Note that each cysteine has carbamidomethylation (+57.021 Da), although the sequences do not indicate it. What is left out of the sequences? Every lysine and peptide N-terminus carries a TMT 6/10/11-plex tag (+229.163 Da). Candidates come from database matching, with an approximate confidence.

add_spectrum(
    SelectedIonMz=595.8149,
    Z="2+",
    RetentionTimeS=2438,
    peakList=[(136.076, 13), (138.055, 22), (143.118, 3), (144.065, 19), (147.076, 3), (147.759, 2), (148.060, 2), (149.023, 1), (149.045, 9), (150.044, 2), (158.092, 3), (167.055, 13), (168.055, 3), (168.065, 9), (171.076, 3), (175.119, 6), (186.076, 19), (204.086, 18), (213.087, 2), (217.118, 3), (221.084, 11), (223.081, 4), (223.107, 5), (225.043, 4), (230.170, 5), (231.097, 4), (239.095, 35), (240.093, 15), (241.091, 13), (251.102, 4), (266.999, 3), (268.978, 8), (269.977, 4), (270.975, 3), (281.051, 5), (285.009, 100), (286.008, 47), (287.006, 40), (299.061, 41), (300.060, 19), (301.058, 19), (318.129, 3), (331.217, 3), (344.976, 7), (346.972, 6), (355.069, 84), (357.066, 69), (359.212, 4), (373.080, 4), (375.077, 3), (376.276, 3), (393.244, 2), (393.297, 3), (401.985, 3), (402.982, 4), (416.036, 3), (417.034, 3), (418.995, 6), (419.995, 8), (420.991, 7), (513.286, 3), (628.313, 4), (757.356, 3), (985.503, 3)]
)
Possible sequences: {"ELTEEQGR": "85%"}
Modifications: only the fixed ones | Calculated mass: 1189.6142 Da | Precursor mass error: +0.9 ppm | Share of listed intensity explained: 3% | Bonds covered: 2 of 7 | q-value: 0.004 | From protein: Enoyl-CoA hydratase domain-containing protein 3, mitochondrial (ECHDC3, Q96DC8) | Position in protein: 111-118
Ions assigned: y1-NH3 at 158.092 | y1 at 175.119 | cleaved tag at 230.170 | a1 at 331.217 | b1 at 359.212

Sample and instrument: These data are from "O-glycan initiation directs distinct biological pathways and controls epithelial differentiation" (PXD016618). The sample derives from Homo sapiens. The study asks which biological pathways depend on each of the three main O-glycan initiating enzymes (GalNAc-T1, T2, T3) in keratinocytes. Isogenic HaCaT knockout lines were compared with wild type using transcriptomics, phosphoproteomics and differential O-glycoproteomics. These runs are high pH fractions of one TMT10plex-labelled mix of wild type and knockout clones, enriched for O-glycopeptides by Jacalin lectin. The sample: run type: fraction series; strain: HaCaT; material: keratinocyte cell line; extract: Jacalin lectin enriched desialylated O-glycopeptides; method: TMT10plex, Orbitrap Fusion, HCD/ETD; mixed conditions: wild type, GALNT1 knockout, GALNT2 knockout, GALNT3 knockout (three clones each); fraction: high pH wash. The protease here was trypsin.